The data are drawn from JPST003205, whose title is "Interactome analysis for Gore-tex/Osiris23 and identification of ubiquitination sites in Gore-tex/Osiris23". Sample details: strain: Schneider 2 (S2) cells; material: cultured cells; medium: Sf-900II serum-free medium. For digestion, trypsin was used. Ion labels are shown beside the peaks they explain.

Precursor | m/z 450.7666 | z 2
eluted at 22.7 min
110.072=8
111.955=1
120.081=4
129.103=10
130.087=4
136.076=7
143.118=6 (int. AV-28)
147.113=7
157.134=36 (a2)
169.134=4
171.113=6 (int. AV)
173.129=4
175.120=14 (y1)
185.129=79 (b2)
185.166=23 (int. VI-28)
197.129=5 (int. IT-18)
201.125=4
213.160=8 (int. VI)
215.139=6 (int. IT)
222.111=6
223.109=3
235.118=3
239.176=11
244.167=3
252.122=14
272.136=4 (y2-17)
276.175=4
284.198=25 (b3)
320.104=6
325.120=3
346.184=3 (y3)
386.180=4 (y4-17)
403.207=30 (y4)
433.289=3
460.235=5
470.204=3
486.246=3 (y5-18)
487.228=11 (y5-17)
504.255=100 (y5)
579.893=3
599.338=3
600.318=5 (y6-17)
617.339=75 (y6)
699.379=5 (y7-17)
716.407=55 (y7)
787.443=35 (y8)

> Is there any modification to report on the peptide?
None to report.

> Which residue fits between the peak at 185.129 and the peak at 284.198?
The separation is 99.069, consistent with valine (V) at residue mass 99.068.

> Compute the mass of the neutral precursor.
First m/z − 1.00728, then × 2: 899.519 Da.

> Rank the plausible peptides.
* IAVITGGNR [0.99]

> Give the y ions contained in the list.
y1, y3, y4, y5, y6, y7 and y8.

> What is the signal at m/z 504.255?
m/z 504.255, ion y5, the last 5 residues (TGGNR), charge 1+.

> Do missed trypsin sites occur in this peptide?
None.